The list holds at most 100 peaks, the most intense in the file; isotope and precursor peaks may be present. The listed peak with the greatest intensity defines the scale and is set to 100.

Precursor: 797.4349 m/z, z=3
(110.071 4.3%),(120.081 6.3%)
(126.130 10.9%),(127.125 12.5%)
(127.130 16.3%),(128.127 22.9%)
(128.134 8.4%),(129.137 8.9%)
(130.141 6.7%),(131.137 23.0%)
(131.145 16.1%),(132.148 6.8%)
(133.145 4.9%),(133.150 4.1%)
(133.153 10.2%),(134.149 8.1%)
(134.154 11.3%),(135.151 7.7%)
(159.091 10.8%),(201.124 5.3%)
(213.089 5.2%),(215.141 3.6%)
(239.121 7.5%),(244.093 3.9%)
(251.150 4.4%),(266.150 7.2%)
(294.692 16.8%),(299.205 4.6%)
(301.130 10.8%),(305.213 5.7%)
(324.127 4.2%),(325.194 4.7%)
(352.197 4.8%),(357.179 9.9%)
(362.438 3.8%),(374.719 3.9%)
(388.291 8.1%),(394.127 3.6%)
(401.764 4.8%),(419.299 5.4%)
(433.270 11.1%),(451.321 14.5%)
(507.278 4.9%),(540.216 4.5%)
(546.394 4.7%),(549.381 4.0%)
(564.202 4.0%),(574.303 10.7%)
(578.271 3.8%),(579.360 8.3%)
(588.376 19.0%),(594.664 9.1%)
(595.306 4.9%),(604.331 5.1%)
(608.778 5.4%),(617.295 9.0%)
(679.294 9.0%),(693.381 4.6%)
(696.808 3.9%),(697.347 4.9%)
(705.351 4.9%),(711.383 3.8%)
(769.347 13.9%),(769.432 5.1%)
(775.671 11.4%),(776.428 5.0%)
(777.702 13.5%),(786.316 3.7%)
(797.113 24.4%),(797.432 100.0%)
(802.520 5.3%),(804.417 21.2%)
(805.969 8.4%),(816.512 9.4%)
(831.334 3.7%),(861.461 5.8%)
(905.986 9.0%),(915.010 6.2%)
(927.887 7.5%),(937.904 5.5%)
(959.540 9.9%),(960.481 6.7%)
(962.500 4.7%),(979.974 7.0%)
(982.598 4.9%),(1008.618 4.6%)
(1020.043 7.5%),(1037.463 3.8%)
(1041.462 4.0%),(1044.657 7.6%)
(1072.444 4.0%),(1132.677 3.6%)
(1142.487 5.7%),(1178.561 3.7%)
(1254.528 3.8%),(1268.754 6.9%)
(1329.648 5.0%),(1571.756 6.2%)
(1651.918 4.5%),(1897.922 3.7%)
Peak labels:
797.432 precursor^3+
131.137 reporter ion
128.127 reporter ion
804.417 b4
588.376 y2
294.692 y2^2+
127.130 reporter ion
131.145 reporter ion
451.321 y1
127.125 reporter ion
134.154 reporter ion
433.270 b1
126.130 reporter ion
159.091 imm(W)
133.153 reporter ion
357.179 int(NEL)
905.986 y12-H2O^2+
129.137 reporter ion
128.134 reporter ion
579.360 y7^2+
134.149 reporter ion
135.151 reporter ion
1044.657 y6
1268.754 y8-H2O
132.148 reporter ion
130.141 reporter ion
1571.756 b10-NH3
915.010 y12^2+
305.213 whole tag
802.520 y4
776.428 a4
1329.648 b8-NH3
133.145 reporter ion
352.197 int(TLH)
401.764 y4^2+
110.071 imm(H)
133.150 reporter ion
Candidates:
  [TMTpro]-QENQWNELLETLHK[TMTpro] [near certain, 99%]
Modified residues: a TMTpro tag on the N-terminus and a TMTpro tag on K14 | Precursor error: -2.4 ppm | Bond coverage: 8 of 13 | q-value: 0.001 | Source protein: DENN domain-containing protein 1A (DENND1A, Q8TEH3) | Protein positions: 124-137 | Species: Homo sapiens | Precursor neutral mass: 2389.283 Da | Order not fixed by the main ion series: N3-Q4, W5-E7, L9-E10, T11-L12

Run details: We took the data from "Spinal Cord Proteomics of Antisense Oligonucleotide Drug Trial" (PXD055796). Taxon: Homo sapiens. Recorded for this sample: run type: fraction series; material: spinal cord tissue; extract: high-pH reversed-phase peptide fraction; fraction: 87. Protease used: trypsin. Acquired on Orbitrap Astral with HCD.